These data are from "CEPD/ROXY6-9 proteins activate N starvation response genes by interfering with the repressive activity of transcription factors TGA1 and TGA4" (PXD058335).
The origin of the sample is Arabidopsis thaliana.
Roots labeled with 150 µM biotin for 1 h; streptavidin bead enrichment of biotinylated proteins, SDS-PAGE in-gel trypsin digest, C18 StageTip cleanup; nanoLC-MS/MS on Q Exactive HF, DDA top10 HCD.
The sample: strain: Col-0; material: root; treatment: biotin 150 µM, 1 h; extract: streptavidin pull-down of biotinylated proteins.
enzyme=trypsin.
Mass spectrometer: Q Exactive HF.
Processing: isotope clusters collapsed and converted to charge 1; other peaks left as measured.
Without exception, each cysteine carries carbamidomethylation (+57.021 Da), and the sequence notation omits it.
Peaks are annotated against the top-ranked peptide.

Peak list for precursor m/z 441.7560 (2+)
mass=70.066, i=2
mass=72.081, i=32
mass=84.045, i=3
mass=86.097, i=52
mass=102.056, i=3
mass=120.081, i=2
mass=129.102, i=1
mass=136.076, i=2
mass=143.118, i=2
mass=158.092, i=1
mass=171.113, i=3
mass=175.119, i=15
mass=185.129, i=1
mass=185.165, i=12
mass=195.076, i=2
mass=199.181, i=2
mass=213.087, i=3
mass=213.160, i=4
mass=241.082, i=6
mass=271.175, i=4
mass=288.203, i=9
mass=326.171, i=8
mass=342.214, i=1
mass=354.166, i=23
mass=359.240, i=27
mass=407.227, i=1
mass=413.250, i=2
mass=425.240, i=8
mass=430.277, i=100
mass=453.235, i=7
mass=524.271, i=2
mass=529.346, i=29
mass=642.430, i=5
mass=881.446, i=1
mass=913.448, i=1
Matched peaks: 72.081 is imm V; 84.045 is a1; 86.097 is imm L/I; 102.056 is imm E; 143.118 is internal VA-CO; 158.092 is y1-NH3; 171.113 is internal VA; 175.119 is y1; 185.129 is internal AI; 185.165 is internal LV-CO; 213.087 is a2; 213.160 is internal LV; 241.082 is b2; 271.175 is y2-NH3; 288.203 is y2; 326.171 is a3; 342.214 is y3-NH3; 354.166 is b3; 359.240 is y3; 413.250 is y4-NH3; 425.240 is a4; 430.277 is y4; 453.235 is b4; 524.271 is b5; 529.346 is y5; 642.430 is y6
Candidate peptides:
- E[Dehydrated]ELVAAIR (toss-up)
- EE[Dehydrated]LVAAIR (toss-up)
The fragments leave the site open.
Neutral mass: 881.497 Da